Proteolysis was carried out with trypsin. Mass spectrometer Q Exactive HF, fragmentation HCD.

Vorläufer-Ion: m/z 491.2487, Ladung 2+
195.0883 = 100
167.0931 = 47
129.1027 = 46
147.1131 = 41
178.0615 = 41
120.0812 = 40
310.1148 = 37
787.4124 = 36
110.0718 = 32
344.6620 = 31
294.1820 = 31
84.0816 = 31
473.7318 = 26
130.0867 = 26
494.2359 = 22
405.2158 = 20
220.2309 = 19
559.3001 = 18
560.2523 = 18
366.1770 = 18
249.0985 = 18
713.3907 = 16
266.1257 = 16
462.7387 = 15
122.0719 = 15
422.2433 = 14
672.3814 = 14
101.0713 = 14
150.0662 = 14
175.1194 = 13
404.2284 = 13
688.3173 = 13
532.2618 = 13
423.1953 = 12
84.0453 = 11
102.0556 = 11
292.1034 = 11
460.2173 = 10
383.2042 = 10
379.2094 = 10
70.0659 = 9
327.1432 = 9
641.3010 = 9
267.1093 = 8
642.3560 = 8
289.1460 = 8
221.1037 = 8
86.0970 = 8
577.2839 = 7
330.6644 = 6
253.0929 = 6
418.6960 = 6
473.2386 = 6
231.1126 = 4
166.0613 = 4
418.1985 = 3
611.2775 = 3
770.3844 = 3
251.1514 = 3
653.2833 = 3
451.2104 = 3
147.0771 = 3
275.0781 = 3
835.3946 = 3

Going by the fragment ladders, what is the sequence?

The precursor, m/z 491.2487 with charge state 2+, has neutral mass 980.483 Da.

Starting from water plus a proton (19.018), the y series reads from the C-terminus:
y1 147.1131: +128.0953 = K
y2 294.1820: +147.0689 = F
y3 422.2433: +128.0613 = Q
y4 559.3001: +137.0568 = H
y5 672.3814: +113.0813 = L/I
y6 787.4124: +115.0310 = D
MH+ exceeds the last y ion by 194.08, corresponding to a gap, perhaps G + H

From the N-terminus, the b series, with one proton (1.007) as its origin:
b2 195.0883: +194.0810 = a gap, perhaps G + H
b3 310.1148: +115.0265 = D
b4 423.1953: +113.0805 = L/I
b6 688.3173: +265.1220 = a gap, perhaps H + Q
From: last b ion; to: whole peptide (MH+ - H2O); difference: 275.16 = a gap, perhaps F + K

These steps get as far as <gap 194.0810>DLHQFK, leaving the gaps open. L stands for leucine or isoleucine, which have the same mass.

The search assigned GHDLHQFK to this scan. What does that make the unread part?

194.0810 = GH (calculated 194.080)
The peptide's calculated mass is 980.483 Da.

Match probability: 0.99
Identified fragments: 84.0453 Imm-Q-NH3, 84.0816 Imm-K-NH3, 86.0970 Imm-L/I, 101.0713 Imm-Q, 110.0718 Imm-H, 120.0812 Imm-F, 129.1027 y1-H2O, 130.0867 y1-NH3, 147.1131 y1, 167.0931 a2, 195.0883 b2, 251.1514 int. LH, 253.0929 int. HD, 266.1257 int. HQ, 292.1034 b3-H2O, 294.1820 y2, 310.1148 b3, 344.6620 b6++, 366.1770 int. HDL, 379.2094 int. LHQ, 404.2284 y3-H2O, 405.2158 y3-NH3, 418.1985 b7++, 422.2433 y3, 423.1953 b4, 462.7387 y7++, 494.2359 int. DLHQ, 559.3001 y4, 672.3814 y5, 688.3173 b6, 770.3844 y6-NH3, 787.4124 y6